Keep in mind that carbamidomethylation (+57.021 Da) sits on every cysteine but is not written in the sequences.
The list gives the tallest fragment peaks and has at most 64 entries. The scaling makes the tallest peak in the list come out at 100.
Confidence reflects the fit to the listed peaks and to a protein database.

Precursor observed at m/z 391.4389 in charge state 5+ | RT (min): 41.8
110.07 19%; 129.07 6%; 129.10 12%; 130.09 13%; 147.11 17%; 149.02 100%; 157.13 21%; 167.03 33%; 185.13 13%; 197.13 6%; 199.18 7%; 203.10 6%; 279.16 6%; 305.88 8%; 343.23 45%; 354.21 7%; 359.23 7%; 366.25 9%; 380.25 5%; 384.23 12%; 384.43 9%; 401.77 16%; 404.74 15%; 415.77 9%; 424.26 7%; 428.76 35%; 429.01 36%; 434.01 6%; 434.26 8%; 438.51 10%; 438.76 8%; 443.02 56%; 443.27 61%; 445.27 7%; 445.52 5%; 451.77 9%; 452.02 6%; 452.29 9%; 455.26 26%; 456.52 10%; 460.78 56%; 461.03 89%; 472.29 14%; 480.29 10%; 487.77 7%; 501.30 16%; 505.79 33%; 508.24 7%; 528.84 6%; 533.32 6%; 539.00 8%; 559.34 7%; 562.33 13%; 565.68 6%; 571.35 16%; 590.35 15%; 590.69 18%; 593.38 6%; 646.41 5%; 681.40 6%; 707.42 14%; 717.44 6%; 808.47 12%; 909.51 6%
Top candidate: LAGPLHKIITTTNLHPVK, 0.99
Chemical formula: C90H153N25O23 | Theoretical neutral mass: 1952.1571 Da | Mass error: +0.5 ppm | Protein's organism: Homo sapiens
Fragment matches: [(110.07, "H immonium"), (129.10, "y1-H2O+"), (130.09, "y1-NH3+"), (147.11, "y1+"), (157.13, "a2+"), (185.13, "b2+"), (343.23, "y3+"), (354.21, "y6++"), (359.23, "b7++"), (404.74, "y7++"), (415.77, "b8++"), (452.29, "b5+"), (455.26, "y8++"), (480.29, "y4+"), (501.30, "y13+++"), (505.79, "y9++"), (539.00, "y14+++"), (562.33, "y10++"), (571.35, "y15+++"), (590.35, "y16+++"), (590.69, "y16+++ iso1"), (593.38, "y5+"), (707.42, "y6+"), (717.44, "b7+"), (808.47, "y7+"), (909.51, "y8+")]

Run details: Origin (species): Homo sapiens. The digest was prepared with trypsin. Fragmentation by HCD.